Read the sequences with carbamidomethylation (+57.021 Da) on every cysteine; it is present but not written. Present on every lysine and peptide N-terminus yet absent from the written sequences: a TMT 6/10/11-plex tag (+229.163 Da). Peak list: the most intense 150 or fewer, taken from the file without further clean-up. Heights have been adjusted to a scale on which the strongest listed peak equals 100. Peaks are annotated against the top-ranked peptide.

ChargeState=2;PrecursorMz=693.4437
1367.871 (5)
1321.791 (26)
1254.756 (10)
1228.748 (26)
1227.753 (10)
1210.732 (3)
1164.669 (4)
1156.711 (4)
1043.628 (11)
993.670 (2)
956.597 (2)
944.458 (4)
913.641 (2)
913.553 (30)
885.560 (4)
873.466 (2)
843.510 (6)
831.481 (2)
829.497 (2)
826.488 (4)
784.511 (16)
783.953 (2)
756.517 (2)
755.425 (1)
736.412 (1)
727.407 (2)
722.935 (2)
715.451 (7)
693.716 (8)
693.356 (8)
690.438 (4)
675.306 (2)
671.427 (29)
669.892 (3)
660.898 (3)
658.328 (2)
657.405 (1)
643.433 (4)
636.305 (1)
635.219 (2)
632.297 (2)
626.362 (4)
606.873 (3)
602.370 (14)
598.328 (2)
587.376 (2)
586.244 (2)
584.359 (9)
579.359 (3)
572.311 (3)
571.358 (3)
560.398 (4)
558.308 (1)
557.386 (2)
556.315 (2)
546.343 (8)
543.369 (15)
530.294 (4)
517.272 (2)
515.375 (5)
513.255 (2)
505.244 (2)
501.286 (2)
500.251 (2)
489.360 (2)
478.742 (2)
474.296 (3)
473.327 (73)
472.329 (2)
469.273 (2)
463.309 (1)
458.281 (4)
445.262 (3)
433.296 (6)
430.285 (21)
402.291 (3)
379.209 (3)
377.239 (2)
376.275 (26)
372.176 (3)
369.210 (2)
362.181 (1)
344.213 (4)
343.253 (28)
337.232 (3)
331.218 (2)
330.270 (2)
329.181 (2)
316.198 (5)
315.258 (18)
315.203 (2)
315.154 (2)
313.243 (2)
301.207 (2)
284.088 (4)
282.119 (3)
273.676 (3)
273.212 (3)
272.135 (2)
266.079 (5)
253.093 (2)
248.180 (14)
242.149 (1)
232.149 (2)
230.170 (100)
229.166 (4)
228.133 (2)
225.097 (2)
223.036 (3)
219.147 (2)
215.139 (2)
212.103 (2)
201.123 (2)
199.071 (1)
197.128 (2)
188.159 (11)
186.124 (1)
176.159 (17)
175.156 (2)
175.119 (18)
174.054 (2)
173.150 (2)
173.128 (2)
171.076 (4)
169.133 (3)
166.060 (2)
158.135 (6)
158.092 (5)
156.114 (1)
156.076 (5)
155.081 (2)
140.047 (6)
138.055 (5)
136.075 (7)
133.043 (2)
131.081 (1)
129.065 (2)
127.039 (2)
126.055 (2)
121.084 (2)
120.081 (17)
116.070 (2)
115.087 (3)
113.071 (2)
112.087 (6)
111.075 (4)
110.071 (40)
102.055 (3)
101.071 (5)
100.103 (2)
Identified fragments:
mz,ion
376.275,y1
473.327,y2
602.370,y3
715.451,y4
843.510,y5
956.597,y6
1043.628,y7
343.253,b1
430.285,b2
543.369,b3
671.427,b4
784.511,b5
913.553,b6
584.359,y3-H2O
826.488,y5-NH3
315.258,a1
402.291,a2
515.375,a3
643.433,a4
756.517,a5
885.560,a6
329.181,int. SLQ
101.071,imm Q
102.055,imm E
230.170,intact tag
Ranked matches:
1) LSLQIEPK (prob. 0.99)
Mods: only the fixed ones; Monoisotopic mass: 1384.8695 Da; Precursor mass error: +2.4 ppm; Intensity explained: 46%; Backbone bonds with an ion: 7 of 7; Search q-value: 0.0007; Precursor neutral mass: 1384.873 Da; Order not shown by the fragments: none

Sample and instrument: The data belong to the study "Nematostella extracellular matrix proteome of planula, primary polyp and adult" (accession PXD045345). organism=Nematostella vectensis. Recorded for this sample: material: decellularized mesoglea (extracellular matrix). Proteins were subjected to digestion with trypsin. MS instrument: Q Exactive.